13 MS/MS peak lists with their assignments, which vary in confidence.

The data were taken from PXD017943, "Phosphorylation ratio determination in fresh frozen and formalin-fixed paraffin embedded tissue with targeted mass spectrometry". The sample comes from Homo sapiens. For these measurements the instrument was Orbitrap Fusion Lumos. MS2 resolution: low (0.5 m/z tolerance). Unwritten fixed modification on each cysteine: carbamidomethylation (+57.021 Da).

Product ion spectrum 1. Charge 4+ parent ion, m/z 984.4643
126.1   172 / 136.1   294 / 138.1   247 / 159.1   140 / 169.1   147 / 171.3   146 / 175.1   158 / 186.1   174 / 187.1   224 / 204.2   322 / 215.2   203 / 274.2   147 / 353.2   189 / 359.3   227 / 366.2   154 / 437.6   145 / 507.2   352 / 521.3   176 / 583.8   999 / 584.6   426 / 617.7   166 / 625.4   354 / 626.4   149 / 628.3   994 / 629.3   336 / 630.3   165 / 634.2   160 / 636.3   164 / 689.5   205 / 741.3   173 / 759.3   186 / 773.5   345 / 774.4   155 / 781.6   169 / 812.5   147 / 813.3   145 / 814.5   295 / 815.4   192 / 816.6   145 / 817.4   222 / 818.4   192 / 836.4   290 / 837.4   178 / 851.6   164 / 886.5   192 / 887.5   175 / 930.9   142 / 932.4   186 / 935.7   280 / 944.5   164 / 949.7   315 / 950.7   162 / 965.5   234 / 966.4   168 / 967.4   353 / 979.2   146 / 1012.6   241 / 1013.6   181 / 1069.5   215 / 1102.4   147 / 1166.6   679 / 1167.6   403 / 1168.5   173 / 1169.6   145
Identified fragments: nothing assigned
Top hit: unknown

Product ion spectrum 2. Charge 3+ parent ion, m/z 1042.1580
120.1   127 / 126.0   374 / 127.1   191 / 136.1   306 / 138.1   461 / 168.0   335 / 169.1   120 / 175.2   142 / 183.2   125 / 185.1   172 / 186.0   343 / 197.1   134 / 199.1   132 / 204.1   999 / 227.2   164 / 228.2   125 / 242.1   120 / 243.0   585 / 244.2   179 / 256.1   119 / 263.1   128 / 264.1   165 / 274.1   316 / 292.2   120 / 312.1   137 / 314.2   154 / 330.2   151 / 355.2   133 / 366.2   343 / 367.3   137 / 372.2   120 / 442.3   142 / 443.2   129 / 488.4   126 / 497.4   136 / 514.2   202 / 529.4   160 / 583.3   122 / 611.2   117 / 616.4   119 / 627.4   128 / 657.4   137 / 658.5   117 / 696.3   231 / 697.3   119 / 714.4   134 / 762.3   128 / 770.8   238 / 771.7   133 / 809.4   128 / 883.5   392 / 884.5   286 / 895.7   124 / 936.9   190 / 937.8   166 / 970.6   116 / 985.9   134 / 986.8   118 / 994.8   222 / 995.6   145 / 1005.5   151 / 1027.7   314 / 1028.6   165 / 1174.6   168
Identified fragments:
y1 +R: 175.2
y5: 529.4
y7 +GA: 657.4
y9 +PE: 883.5
y9++: 442.3
y10 +S: 970.6
y11 +G: 1027.7
y12 +F: 1174.6
y16++: 770.8
b2 +AL: 185.1
b3 +E: 314.2
b5 +EA: 514.2
b6 +L: 627.4
b7 +S: 714.4
b7-H2O: 696.3
b8-H2O: 809.4
imm. F: 120.1
b7-H2O isotope: 697.3
y9 isotope: 884.5
y11 isotope: 1028.6
Top hit: ALEEALSIQT[Phospho]PPSS[Phospho]PPTAFGSPEGAGALLR
Confidence: very low, 35%
Not ruled out: ALEEALSIQTPPS[Phospho]S[Phospho]PPTAFGSPEGAGALLR [very low, 20%]; ALEEALSIQTPPSS[Phospho]PPT[Phospho]AFGSPEGAGALLR [very low, 15%]; ALEEALSIQT[Phospho]PPS[Phospho]SPPTAFGSPEGAGALLR [very low, 10%]; something else [very low, 20%]
The peaks do not settle the modification site.
Source protein: TNFAIP3-interacting protein 1 (TNIP1, Q15025)

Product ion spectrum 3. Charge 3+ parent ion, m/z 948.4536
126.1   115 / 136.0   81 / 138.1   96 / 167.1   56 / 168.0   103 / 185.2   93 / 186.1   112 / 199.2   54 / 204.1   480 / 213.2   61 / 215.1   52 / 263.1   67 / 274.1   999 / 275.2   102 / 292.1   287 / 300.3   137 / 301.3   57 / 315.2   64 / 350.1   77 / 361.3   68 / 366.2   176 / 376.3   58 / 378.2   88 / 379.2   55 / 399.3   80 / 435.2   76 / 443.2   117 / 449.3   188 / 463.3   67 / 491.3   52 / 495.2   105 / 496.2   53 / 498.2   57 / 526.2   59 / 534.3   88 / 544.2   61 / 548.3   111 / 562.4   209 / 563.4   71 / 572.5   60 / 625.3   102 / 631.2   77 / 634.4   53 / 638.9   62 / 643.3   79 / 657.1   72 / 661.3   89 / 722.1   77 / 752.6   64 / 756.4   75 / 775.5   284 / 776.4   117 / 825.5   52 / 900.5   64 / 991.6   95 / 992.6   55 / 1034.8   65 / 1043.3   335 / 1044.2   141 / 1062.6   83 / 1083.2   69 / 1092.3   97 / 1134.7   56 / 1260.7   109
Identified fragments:
y3 +LTK: 361.3
y7: 775.5
y9 +SE: 991.6
y10 +A: 1062.6
y12 +PT: 1260.7
b2 +LA: 185.2
b3 +D: 300.3
b4 +Y: 463.3
b5 +V: 562.4
y14-H3PO4++: 722.1
y20-H2O++: 1083.2
b2-H2O: 167.1
a5: 534.3
y19++ or y20-H3PO4++: 1043.3
y20++ or b21-H3PO4++: 1092.3
imm. Y: 136.0
y7 isotope: 776.4
y9 isotope: 992.6
Top hit: LADYVVPGCQTVLS[Phospho]PTASEPDTTLTK
Confidence: fairly high, 95%
Source protein: Probable E3 ubiquitin-protein ligase HECTD4 (HECTD4, Q9Y4D8)

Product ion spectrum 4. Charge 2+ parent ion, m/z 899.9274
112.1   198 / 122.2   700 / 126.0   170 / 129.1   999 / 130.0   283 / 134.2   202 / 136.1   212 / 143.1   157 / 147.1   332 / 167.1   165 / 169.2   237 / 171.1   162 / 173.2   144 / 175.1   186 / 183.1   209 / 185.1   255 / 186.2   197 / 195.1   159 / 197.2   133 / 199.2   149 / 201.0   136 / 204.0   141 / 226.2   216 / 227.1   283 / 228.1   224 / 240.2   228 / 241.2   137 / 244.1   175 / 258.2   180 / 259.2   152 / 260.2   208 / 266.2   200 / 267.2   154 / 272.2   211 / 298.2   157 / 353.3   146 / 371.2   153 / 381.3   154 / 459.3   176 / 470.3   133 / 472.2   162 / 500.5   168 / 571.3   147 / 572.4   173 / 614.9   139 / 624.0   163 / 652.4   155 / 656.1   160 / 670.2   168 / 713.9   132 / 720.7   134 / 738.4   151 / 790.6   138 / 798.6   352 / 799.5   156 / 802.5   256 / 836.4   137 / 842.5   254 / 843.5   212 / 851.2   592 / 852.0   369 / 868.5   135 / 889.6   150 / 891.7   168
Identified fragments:
y1 +K: 147.1
y2 +L: 260.2
y4 +AQ: 459.3
y5 +L: 572.4
y7 +PE: 798.6
y1-H2O: 129.1
y3-NH3: 371.2
b3-NH3: 298.2
p-H3PO4++: 851.2
y7 isotope: 799.5
Top hit: KVSS[Phospho]SSESEPELAQLK
Confidence: very low, 25%
Not ruled out: KVS[Phospho]SSSESEPELAQLK [very low, 20%]; KVSSSSES[Phospho]EPELAQLK [very low, 20%]; KVSSSS[Phospho]ESEPELAQLK [very low, 15%]; something else [very low, 20%]
The peaks do not settle the modification site.

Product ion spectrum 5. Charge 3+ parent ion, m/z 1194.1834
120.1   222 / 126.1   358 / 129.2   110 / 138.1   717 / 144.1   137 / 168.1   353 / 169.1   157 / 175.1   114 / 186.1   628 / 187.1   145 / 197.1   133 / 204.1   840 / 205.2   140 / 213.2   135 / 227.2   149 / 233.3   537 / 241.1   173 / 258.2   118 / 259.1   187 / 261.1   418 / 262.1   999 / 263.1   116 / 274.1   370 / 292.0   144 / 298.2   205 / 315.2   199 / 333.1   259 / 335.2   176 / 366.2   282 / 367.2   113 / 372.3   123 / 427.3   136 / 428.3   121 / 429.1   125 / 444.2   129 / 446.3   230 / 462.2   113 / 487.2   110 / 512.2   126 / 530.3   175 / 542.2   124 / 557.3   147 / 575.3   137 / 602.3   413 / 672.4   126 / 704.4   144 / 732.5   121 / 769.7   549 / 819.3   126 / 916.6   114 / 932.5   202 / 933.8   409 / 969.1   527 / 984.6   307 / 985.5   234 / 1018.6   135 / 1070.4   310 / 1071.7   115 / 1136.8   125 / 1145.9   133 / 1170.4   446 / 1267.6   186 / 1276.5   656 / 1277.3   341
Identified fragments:
y1 +R: 175.1
y2 +S: 262.1
y5 +PQD: 602.3
y6++ +E: 366.2
y8++ +GV: 444.2
y9 +P: 984.6
y12 +GPE: 1267.6
y25++: 1276.5
b2 +LF: 261.1
b4 +GQ: 446.3
b5 +E: 575.3
b6 +E: 704.4
b8 +LD: 932.5
y20-H3PO4++: 969.1
a2: 233.3
b5-H2O or y10++: 557.3
b21-H2O++ or y22-H3PO4++: 1070.4
imm. F: 120.1
y9 isotope: 985.5
Top hit: LFGQEELDPDSLSDAS[Phospho]GSDGGRGPEPGVEPQDSR
Confidence: low, 55%
Not ruled out: LFGQEELDPDSLSDASGS[Phospho]DGGRGPEPGVEPQDSR [low, 40%]
The peaks do not settle the modification site.
Source protein: Centrosomal protein of 170 kDa protein B (CEP170B, Q9Y4F5)

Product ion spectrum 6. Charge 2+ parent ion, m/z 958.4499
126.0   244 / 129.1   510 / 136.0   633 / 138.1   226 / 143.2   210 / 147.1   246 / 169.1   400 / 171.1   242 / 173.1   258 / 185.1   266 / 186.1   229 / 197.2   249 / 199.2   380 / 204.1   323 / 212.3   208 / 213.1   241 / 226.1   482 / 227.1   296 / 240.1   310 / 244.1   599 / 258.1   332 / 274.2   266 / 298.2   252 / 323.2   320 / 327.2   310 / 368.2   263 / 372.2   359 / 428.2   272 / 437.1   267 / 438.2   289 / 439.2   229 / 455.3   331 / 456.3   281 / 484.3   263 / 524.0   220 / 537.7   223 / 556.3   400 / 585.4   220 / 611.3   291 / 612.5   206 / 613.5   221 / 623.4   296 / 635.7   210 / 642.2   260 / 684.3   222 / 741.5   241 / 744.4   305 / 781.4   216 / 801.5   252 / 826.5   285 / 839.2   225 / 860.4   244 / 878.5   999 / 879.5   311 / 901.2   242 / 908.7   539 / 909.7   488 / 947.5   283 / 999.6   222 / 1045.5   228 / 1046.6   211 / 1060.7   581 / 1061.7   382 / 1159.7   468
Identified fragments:
y1 +K: 147.1
y3 +PQ: 372.2
y5 +PS: 556.3
y6 +Q: 684.3
y7 +P: 781.4
y8 +P: 878.5
y9 +S[Phospho]: 1045.5
b2 +EQ: 258.1
y1-H2O: 129.1
y8-H2O: 860.4
y9-H3PO4: 947.5
y10-H3PO4: 1060.7
y11-H3PO4: 1159.7
b2-H2O: 240.1
b3-H2O: 368.2
b4-H2O: 455.3
b5-NH3: 642.2
b6-NH3: 741.5
y8 isotope: 879.5
y10-H3PO4 isotope: 1061.7
Top hit: EQQSWVIS[Phospho]PPQPSPQK
Confidence: fairly high, 95%
Source protein: Calmodulin-regulated spectrin-associated protein 2 (CAMSAP2, Q08AD1)

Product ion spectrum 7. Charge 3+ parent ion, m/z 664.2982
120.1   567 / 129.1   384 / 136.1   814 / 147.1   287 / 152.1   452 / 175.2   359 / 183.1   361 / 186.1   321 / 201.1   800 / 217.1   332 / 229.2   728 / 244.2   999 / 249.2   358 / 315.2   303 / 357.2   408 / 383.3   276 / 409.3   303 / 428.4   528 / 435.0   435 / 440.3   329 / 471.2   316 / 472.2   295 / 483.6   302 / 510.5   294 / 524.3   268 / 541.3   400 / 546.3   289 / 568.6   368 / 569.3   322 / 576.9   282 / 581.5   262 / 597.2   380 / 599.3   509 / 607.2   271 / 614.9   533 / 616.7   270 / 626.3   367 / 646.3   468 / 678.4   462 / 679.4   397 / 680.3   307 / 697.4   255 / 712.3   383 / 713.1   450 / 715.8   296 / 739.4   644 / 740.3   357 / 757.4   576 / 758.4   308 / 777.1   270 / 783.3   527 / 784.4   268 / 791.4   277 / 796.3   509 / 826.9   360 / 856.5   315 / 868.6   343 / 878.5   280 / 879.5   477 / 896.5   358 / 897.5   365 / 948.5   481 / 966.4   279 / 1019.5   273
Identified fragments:
y1 +K: 147.1
y2 +P: 244.2
y3 +A: 315.2
y5 +SS[Phospho]: 569.3
y6 +Q: 697.4
y10++: 568.6
b2 +VE: 229.2
b3 +Q: 357.2
b5 +AL: 541.3
b7 +SE: 757.4
b8 +V: 856.5
y1-H2O: 129.1
y8-H3PO4: 879.5
y9-H3PO4: 966.4
b7-H2O: 739.4
a2: 201.1
b7-H2O isotope: 740.3
b7 isotope: 758.4
Top hit: VEQALSEVASS[Phospho]LQSS[Phospho]APK
Confidence: low, 50%
Not ruled out: VEQALSEVAS[Phospho]SLQSS[Phospho]APK [very low, 35%]; VEQALSEVASS[Phospho]LQS[Phospho]SAPK [very low, 5%]; VEQALSEVAS[Phospho]SLQS[Phospho]SAPK [very low, 5%]
The peaks do not settle the modification site.
Source protein: Tetratricopeptide repeat protein 7B (TTC7B, Q86TV6)

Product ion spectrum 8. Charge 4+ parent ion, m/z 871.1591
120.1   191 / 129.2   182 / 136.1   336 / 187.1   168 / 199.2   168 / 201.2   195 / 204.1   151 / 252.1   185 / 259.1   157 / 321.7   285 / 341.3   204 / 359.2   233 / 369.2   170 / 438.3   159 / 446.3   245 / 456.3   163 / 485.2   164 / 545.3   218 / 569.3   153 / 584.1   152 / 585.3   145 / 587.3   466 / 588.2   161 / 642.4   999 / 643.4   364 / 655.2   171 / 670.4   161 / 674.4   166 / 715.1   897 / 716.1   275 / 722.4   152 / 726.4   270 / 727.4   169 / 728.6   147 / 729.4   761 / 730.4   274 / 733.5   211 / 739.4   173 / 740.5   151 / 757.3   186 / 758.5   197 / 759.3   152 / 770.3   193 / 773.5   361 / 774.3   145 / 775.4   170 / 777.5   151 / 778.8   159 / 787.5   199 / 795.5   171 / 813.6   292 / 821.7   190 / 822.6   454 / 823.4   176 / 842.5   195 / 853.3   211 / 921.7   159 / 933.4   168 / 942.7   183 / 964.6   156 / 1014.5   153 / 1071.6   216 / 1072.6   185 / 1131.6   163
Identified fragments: nothing assigned
Top hit: unknown

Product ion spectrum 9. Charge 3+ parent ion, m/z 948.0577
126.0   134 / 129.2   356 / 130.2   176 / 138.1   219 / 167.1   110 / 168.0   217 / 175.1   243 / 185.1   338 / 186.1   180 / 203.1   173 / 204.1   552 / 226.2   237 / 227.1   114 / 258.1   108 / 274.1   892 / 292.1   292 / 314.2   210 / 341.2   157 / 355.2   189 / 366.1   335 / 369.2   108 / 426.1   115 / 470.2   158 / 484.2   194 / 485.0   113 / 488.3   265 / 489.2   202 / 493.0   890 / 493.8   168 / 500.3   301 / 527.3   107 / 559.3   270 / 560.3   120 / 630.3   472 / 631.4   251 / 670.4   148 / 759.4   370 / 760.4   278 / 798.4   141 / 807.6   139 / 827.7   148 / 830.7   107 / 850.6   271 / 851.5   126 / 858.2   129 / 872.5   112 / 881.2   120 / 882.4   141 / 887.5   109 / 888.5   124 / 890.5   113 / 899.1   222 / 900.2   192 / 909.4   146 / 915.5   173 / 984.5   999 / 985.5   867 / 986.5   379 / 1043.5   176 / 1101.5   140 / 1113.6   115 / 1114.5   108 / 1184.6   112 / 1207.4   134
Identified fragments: nothing assigned
Top hit: unassigned

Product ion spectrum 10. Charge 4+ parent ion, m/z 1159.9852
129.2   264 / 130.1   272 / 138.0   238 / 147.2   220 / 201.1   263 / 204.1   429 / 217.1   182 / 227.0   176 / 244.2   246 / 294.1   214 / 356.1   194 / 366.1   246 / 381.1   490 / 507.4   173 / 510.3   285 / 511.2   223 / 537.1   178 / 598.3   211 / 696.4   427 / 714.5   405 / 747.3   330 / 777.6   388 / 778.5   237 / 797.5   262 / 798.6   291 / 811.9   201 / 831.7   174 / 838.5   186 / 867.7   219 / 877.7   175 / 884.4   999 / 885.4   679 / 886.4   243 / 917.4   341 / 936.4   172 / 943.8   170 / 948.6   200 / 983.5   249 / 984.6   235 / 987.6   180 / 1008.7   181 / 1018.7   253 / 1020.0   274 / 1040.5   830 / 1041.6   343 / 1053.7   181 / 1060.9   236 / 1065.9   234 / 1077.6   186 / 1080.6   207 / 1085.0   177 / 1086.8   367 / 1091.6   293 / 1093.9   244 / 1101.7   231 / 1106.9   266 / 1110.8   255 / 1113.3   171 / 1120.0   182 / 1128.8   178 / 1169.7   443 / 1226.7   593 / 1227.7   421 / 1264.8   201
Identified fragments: nothing assigned
Top hit: no peptide assigned

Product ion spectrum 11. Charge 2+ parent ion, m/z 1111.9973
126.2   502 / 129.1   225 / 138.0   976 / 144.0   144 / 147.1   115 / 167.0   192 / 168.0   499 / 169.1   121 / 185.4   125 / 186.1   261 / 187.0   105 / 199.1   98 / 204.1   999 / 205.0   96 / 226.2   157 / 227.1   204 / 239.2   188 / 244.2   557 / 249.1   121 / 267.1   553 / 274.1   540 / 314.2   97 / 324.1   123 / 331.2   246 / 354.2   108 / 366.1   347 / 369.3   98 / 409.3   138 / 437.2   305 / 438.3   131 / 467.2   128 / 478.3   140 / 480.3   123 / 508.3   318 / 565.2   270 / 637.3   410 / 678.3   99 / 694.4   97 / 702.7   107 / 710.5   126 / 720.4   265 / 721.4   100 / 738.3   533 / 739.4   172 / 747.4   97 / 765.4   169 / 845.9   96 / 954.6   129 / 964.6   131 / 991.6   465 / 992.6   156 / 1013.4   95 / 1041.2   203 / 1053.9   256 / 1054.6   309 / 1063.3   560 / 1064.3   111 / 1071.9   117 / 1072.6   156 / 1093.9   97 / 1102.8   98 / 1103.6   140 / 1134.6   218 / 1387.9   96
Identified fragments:
y1 +K: 147.1
y2 +P: 244.2
y3 +S: 331.2
y4 +F: 478.3
y5 +S: 565.2
y6 +L: 678.3
y7 +S: 765.4
y9 +PE: 991.6
b2 +HE: 267.1
b3 +G: 324.1
b4 +L: 437.2
b5 +A: 508.3
b6 +E: 637.3
b7 +T: 738.3
y1-H2O: 129.1
y2-H2O: 226.2
y2-NH3: 227.1
y3-NH3: 314.2
y7-H2O: 747.4
y13-H3PO4++: 694.4
b2-H2O: 249.1
b7-H2O: 720.4
b11-H3PO4: 1134.6
a2: 239.2
a4: 409.3
a5: 480.3
p-H3PO4++: 1063.3
p-H2O++: 1102.8
b7-H2O isotope: 721.4
b7 isotope: 739.4
y9 isotope: 992.6
Top hit: HEGLAETPETS[Phospho]PESLSFSPK
Confidence: fairly high, 85%
Not ruled out: HEGLAETPET[Phospho]SPESLSFSPK [very low, 15%]
The peaks do not settle the modification site.
Source protein: Ankyrin-2 (ANK2, Q01484)

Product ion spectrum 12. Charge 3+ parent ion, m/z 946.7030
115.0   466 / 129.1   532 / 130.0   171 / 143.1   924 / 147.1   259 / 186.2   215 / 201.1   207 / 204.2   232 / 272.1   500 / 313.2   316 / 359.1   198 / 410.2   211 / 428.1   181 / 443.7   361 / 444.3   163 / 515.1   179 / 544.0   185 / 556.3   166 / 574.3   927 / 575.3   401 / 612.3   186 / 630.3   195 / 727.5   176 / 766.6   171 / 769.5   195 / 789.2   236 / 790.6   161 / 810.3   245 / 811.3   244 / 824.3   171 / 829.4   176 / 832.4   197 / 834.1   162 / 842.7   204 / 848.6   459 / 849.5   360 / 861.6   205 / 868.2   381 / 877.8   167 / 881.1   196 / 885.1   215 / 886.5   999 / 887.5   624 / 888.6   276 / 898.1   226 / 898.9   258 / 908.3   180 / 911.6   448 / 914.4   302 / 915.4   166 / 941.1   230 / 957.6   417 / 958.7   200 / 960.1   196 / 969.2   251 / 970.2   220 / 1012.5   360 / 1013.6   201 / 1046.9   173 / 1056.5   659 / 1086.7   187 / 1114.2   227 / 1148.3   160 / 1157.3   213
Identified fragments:
y1 +K: 147.1
y6: 574.3
y9 +PSK: 886.5
y9++: 443.7
y10 +A: 957.6
y11 +E: 1086.7
y11++: 544.0
y18++: 911.6
y19++ +D: 969.2
y20++ +S: 1012.5
y22+++ +DS[Phospho]: 769.5
b2 +AA: 143.1
b3 +E: 272.1
b4 +S: 359.1
y1-H2O: 129.1
y6-H2O: 556.3
y19-H2O++: 960.1
y21-H3PO4++: 1046.9
b5-H2O: 428.1
b7-H2O: 630.3
a2: 115.0
y16++ or b16-H2O++: 810.3
y17++ or b17-H2O++: 868.2
p-H3PO4+++: 914.4
y6 isotope: 575.3
y9 isotope: 887.5
y10 isotope: 958.7
Top hit: AAESSSDS[Phospho]SDSDSSEDDEAPSKPAGTTK
Confidence: very low, 35%
Not ruled out: AAESSS[Phospho]DSSDSDSSEDDEAPSKPAGTTK [very low, 25%]; AAESS[Phospho]SDSSDSDSSEDDEAPSKPAGTTK [very low, 20%]; AAES[Phospho]SSDSSDSDSSEDDEAPSKPAGTTK [very low, 5%]
The peaks do not settle the modification site.
Source protein: Nucleolar and coiled-body phosphoprotein 1 (NOLC1, Q14978)

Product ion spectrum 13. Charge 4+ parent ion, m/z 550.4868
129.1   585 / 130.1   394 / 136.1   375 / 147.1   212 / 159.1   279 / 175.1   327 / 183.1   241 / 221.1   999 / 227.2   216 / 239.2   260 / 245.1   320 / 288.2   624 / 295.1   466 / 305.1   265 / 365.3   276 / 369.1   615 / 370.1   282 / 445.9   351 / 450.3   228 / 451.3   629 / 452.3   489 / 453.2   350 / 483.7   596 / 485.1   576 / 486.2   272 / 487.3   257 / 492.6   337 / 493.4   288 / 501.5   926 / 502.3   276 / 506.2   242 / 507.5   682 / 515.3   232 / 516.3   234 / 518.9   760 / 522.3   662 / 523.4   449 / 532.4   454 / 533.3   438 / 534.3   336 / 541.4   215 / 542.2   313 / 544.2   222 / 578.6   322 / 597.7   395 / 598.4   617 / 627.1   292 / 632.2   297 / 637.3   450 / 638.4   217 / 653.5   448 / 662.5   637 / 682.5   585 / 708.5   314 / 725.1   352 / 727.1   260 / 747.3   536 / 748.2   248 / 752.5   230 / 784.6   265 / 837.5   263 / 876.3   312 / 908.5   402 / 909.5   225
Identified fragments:
y1 +R: 175.1
y2 +I: 288.2
y3 +Y: 451.3
y4 +A: 522.3
y5 +D: 637.3
y6 +A: 708.5
y7 +E: 837.5
y8 +A: 908.5
y9++ +K: 518.9
y12++ +ESA: 662.5
y13++ +E: 727.1
y14++ +D: 784.6
b2 +HS[Phospho]: 305.1
b5 +PTE: 632.2
b6 +D: 747.3
b7 +E: 876.3
b4-H2O or y13+++: 485.1
y11++ or b11-H3PO4++: 597.7
imm. Y: 136.1
y5 isotope: 638.4
b6 isotope: 748.2
y8 isotope: 909.5
Top hit: HS[Phospho]PTEDEESAKAEADAYIR
Confidence: high, 98%
Source protein: Microtubule-associated protein 1B (MAP1B, P46821)